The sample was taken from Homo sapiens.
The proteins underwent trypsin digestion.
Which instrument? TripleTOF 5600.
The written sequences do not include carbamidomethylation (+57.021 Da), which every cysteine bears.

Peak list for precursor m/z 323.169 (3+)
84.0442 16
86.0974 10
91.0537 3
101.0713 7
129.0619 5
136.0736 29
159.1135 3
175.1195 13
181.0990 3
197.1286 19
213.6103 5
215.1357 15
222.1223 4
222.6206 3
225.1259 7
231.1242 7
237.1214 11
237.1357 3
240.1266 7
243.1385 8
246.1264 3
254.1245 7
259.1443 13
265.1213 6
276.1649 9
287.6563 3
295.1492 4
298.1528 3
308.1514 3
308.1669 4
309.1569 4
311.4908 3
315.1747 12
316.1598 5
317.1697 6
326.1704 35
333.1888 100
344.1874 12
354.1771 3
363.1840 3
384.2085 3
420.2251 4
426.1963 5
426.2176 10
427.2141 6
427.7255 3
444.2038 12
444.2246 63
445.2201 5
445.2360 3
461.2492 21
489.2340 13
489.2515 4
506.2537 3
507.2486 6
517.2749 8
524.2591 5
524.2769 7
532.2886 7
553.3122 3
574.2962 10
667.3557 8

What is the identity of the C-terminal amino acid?
R (arginine).

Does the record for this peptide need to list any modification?
No, nothing to report.

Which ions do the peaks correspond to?
175.1195 = y1 +R, 276.1649 = y2 +T, 333.1888 = y3 +G, 461.2492 = y4 +Q, 231.1242 = y4++, 363.1840 = y6++ +TY, 243.1385 = b2 +EI, 344.1874 = b3 +T, 507.2486 = b4 +Y, 259.1443 = y2-NH3, 315.1747 = y3-H2O, 316.1598 = y3-NH3, 444.2246 = y4-NH3, 222.1223 = y4-H2O++, 354.1771 = y6-H2O++, 225.1259 = b2-H2O, 326.1704 = b3-H2O, 489.2340 = b4-H2O, 215.1357 = a2, 265.1213 = int TY, 84.0442 = imm E-H2O, 86.0974 = imm L/I, 101.0713 = imm Q, 136.0736 = imm Y

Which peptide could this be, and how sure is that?
EITYQGTR
Reliability: high

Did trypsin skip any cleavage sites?
No site was missed.

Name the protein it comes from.
LINE-1 type transposase domain-containing protein 1 (L1TD1, Q5T7N2), residues 782 to 789.

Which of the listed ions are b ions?
b2, b3 and b4.